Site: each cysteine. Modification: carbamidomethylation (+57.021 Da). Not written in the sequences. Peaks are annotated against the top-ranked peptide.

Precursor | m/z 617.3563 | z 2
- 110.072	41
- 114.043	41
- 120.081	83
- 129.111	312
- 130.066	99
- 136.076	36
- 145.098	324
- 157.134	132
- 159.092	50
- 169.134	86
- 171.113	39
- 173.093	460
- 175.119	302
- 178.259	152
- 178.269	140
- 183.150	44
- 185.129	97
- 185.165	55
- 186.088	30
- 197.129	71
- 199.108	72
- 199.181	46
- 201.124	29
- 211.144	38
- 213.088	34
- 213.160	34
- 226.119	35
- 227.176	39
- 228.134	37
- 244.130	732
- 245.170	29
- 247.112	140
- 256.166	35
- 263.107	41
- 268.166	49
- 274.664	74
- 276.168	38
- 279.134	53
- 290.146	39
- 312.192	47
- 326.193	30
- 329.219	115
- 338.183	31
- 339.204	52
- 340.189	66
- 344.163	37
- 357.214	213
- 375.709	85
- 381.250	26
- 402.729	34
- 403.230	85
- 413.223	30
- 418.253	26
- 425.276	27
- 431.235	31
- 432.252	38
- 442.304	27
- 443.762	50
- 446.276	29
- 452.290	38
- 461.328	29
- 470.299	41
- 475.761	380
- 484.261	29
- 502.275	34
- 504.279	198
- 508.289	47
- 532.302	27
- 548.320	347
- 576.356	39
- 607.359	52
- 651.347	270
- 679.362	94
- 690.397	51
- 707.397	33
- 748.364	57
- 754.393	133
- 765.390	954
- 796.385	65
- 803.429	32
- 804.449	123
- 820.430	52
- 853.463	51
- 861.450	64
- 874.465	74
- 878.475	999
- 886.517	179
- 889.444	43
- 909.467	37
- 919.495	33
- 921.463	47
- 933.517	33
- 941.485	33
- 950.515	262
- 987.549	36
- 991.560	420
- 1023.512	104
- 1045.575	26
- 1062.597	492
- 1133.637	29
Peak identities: 175.12 y1 +R, 508.29 y4 +YGL, 607.36 y5 +V, 754.39 y6 +M(+15.99), 853.46 y7 +V, 950.52 y8 +P, 475.76 y8++, 532.30 y9++ +I, 171.11 b2 +LG, 381.25 b4 +IP, 690.40 y6-CH4SO, 886.52 y8-CH4SO, 443.76 y8-CH4SO++, 136.08 immonium Y
Candidates, best first:
  LGIPVM(+15.99)VYGLR: fairly high, 90%
Calculated monoisotopic mass: 1232.6951 Da
Species: Rhizobium etli
Neutral mass: 1232.698 Da
Probably co-isolated: TAALLNFTLDR/2 at m/z 617.84, with 173.09 b2, 244.13 b3, 290.15 y2, 357.21 b4, 403.23 y3, 470.30 b5, 504.28 y4, 651.35 y5, 765.39 y6, 878.48 y7, 991.56 y8, 1062.60 y9, 1133.64 y10

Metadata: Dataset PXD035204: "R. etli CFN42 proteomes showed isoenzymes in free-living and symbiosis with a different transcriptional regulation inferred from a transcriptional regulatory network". Sample: Rhizobium etli CFN 42. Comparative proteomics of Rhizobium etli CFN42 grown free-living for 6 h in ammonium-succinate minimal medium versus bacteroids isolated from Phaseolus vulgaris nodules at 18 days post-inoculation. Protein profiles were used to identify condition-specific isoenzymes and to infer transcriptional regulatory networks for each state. The sample: strain: CFN42; material: free-living cells; setting: free-living culture; time: 6 h growth; medium: minimal medium with ammonium chloride and succinate. The digesting enzyme was trypsin. Spectra from LTQ, fragmentation method HCD.